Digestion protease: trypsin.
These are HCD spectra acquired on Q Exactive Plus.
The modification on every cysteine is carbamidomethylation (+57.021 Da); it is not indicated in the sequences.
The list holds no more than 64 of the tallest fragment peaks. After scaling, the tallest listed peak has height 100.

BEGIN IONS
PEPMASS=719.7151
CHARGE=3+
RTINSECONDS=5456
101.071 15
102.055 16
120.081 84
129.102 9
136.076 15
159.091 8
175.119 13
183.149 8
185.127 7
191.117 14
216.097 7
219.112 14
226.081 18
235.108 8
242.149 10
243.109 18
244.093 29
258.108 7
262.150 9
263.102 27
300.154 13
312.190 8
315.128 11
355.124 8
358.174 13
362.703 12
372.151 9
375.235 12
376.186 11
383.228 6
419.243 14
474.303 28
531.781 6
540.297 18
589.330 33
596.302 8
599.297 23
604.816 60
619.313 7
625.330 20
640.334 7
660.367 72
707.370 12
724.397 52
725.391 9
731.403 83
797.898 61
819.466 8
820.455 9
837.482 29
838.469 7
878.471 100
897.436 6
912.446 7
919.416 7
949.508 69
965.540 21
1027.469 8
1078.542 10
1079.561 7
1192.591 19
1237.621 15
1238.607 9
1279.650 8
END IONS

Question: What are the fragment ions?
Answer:
m/z 175.12: y1
m/z 262.15: y2
m/z 375.24: y3
m/z 474.30: y4
m/z 589.33: y5
m/z 660.37: y6
m/z 731.40: y7
m/z 878.47: y8
m/z 949.51: y9
m/z 1078.54: y10
m/z 1192.59: y11
m/z 312.19: b3
m/z 383.23: b4
m/z 625.33: b6
m/z 724.40: b7
m/z 837.48: b8
m/z 965.54: b9
m/z 707.37: b7-17
m/z 819.47: b8-18
m/z 820.46: b8-17
m/z 185.13: internal LA
m/z 191.12: internal AF-28
m/z 216.10: internal NE-28
m/z 219.11: internal AF
m/z 226.08: internal NE-18
m/z 242.15: internal LQ
m/z 243.11: internal NQ
m/z 244.09: internal NE
m/z 258.11: internal AAD
m/z 315.13: internal NEA
m/z 372.15: internal QNE
m/z 101.07: immonium Q
m/z 102.06: immonium E
m/z 120.08: immonium F

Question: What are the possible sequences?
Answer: TPLANQVLQNEAFAADVLSR (confidence 98%)

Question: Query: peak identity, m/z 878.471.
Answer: Identity of m/z 878.471: y8 - the last 8 residues (FAADVLSR), charge 1+.

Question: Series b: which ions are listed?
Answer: b3, b4, b6, b7, b8 and b9.